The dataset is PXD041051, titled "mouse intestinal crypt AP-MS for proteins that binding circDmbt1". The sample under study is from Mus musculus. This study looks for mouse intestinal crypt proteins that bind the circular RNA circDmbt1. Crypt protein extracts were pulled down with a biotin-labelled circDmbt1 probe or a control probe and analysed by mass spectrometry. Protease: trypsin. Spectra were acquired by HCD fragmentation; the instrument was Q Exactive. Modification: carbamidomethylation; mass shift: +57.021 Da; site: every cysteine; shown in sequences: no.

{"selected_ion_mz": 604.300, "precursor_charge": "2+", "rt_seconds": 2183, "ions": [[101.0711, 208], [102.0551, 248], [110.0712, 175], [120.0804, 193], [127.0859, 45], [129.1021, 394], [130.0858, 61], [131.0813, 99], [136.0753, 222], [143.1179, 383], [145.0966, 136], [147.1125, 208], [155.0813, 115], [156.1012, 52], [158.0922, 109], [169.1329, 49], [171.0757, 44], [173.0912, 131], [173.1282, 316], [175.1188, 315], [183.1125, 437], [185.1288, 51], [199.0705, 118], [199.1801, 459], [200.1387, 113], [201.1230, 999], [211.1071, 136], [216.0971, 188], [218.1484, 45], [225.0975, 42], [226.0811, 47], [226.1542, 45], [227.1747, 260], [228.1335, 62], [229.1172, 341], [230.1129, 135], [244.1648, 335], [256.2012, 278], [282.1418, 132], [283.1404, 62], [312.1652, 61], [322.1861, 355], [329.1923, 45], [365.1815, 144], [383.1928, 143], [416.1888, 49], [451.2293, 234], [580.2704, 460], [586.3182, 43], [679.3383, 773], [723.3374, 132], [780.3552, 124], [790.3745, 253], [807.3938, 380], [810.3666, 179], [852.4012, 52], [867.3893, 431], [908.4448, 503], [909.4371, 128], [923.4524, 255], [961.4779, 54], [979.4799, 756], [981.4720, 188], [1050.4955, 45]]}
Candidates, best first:
#1 EVATQVEEFR, 0.99
Matched intensity: 54%
Residues whose order the peaks leave open: E1-V2
Peak annotations:
101.0711,Q immonium
102.0551,a1+
120.0804,F immonium
145.0966,internal AT-CO
155.0813,internal AT-H2O
158.0922,y1-NH3+
173.0912,internal AT
175.1188,y1+
200.1387,internal QV-CO
201.1230,a2+
211.1071,b2-H2O+
228.1335,internal QV
229.1172,b2+
230.1129,internal TQ
282.1418,b3-H2O+
322.1861,y2+
383.1928,b4-H2O+
451.2293,y3+
580.2704,y4+
679.3383,y5+
790.3745,y6-NH3+
807.3938,y6+
908.4448,y7+
961.4779,y8-H2O+
979.4799,y8+